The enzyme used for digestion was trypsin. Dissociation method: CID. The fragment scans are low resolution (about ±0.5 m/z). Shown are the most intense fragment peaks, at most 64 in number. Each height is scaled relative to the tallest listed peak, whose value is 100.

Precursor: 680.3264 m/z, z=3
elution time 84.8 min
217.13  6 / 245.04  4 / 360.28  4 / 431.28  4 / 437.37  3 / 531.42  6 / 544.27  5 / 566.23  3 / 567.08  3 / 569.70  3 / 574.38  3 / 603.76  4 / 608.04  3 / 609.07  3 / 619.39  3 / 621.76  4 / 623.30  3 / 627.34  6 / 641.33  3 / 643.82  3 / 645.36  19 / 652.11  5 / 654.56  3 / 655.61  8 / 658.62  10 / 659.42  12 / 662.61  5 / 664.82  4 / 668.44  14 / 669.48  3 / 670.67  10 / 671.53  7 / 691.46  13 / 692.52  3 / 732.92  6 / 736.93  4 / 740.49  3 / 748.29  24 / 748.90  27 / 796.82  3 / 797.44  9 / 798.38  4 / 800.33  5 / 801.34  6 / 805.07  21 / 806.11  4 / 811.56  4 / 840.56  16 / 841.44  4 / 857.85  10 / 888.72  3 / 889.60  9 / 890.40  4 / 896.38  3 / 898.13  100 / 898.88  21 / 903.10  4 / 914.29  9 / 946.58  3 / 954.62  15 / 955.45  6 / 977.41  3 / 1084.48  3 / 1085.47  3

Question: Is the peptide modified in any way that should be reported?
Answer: Modified: yes (carbamidomethylation on C14).

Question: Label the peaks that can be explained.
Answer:
  437.37 y3 +YVR
  668.44 y5 +C(+57.02)A
  797.44 y6 +E
  896.38 y7 +V
  691.46 y12^2
  748.29 y13^2 +N
  805.07 y14^2 +L
  840.56 y15^2 +A
  898.13 y16^2 +D
  954.62 y17^2 +L
  360.28 b3 +MLD
  431.28 b4 +A
  544.27 b5 +L
  658.62 b6 +N
  217.13 a2
  669.48 y5 isotope
  798.38 y6 isotope

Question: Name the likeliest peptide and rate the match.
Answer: MLDALNGADNKVEC(+57.02)AYVR, high

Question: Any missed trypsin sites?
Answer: Yes, 1; the enzyme did not cut after K11.

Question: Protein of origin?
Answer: Malate dehydrogenase, mitochondrial (CGI_10015004, K1R4Z3), residues 206 to 223.

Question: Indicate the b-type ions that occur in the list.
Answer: b3, b4, b5 and b6.